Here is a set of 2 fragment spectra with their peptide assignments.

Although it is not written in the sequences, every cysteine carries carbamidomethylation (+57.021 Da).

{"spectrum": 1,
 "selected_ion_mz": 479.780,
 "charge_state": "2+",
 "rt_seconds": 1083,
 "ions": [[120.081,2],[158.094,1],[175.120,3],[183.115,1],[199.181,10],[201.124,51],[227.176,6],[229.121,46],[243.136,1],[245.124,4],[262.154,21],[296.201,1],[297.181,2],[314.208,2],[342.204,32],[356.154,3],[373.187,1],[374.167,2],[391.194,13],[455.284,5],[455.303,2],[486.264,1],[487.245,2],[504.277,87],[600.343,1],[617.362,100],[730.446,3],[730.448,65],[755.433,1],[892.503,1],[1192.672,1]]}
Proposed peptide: DLLIIESR - 0.99
PTMs: none | Bond coverage: 6 of 7 | Precursor neutral mass: 957.545 Da
What each peak is:
y1-NH3 158.094
y1 175.120
int(LL-CO) 199.181
a2 201.124
int(LL) 227.176
b2 229.121
int(IE) 243.136
y2-NH3 245.124
y2 262.154
a3 314.208
b3 342.204
y3-H2O 373.187
y3-NH3 374.167
y3 391.194
b4 455.284
y4-H2O 486.264
y4-NH3 487.245
y4 504.277
y5-NH3 600.343
y5 617.362
y6 730.446

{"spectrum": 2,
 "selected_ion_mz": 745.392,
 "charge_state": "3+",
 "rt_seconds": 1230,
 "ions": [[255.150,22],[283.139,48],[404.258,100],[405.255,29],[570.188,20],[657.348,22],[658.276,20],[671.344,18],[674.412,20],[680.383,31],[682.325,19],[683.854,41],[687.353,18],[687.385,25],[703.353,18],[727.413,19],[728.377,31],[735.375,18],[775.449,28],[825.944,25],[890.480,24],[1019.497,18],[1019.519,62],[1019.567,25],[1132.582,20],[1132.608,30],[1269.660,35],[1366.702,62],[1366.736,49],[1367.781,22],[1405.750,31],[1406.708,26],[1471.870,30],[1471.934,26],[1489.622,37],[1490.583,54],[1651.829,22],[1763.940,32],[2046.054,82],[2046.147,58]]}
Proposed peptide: TSPGQLANVPHIEDTLWSIR - 0.90
PTMs: none | Bond coverage: 9 of 19 | Precursor neutral mass: 2233.154 Da
What each peak is:
int(PGQ) 283.139
y11²⁺ 683.854
y6 775.449
y14²⁺ 825.944
y7 890.480
y8 1019.519
y9 1132.608
y10 1269.660
y11 1366.702
y15 1763.940
y18 2046.054

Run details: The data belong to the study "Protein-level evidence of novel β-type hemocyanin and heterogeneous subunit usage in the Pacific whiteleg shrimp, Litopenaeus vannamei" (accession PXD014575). The specimen is from Penaeus vannamei. The study asks whether hemocyanin isoforms predicted from the genome of the Pacific whiteleg shrimp, including a β-type subunit, are present as proteins, and how they are arranged in hexamer and dodecamer oligomers. Hemocyanin oligomer fractions from shrimp hemolymph were separated by size-exclusion HPLC, and each fraction was analysed by LC-MS/MS to identify its subunit isoforms. Digestion enzyme: trypsin. The spectra were recorded on TripleTOF 5600.